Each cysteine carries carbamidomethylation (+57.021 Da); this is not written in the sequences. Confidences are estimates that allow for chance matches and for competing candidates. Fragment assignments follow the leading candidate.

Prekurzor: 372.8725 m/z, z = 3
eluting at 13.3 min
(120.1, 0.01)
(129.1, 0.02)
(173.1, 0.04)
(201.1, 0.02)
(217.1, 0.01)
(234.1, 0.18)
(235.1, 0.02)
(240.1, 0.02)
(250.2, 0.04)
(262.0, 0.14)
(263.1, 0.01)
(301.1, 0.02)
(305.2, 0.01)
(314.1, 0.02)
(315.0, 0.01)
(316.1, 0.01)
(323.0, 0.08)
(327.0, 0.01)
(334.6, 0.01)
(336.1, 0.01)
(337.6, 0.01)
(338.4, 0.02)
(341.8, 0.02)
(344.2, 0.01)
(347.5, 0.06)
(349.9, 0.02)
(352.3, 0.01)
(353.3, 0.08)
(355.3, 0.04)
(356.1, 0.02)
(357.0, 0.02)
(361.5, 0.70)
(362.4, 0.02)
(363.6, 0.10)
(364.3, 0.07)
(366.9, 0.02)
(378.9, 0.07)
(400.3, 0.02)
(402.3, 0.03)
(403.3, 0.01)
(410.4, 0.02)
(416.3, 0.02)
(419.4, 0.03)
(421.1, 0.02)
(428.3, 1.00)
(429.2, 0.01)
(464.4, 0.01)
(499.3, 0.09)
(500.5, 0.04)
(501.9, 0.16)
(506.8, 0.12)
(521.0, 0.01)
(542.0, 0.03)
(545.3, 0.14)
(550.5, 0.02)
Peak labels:
402.3,y4
250.2,y5^2
378.9,y7^2
428.3,y8^2
501.9,y9^2
262.0,b2
234.1,a2
499.3,y5 or b9^2
403.3,y4+i
Leading candidate: NFVEKPPKGT [99%]
Mods: none
Calculated mass: 1115.5975 Da
Precursor error: -1.6 ppm
Bond coverage: 5 of 9
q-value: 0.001
Organism: Bacillus subtilis
Neutral mass: 1115.596 Da
Peptide ends: one end was not made by the enzyme
Order not shown by the fragments: E4-K5, P7-T10

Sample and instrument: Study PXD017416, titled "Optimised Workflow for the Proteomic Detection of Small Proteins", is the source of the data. The sample was prepared from Bacillus subtilis subsp. subtilis str. 168. Conditions of this sample: strain: 168 trp+; material: cells (intracellular proteins); extract: Arg-C digest; method: LTQ Orbitrap Elite, CID. Peptides were fragmented with CID. Fragment m/z values are accurate only to about 0.5.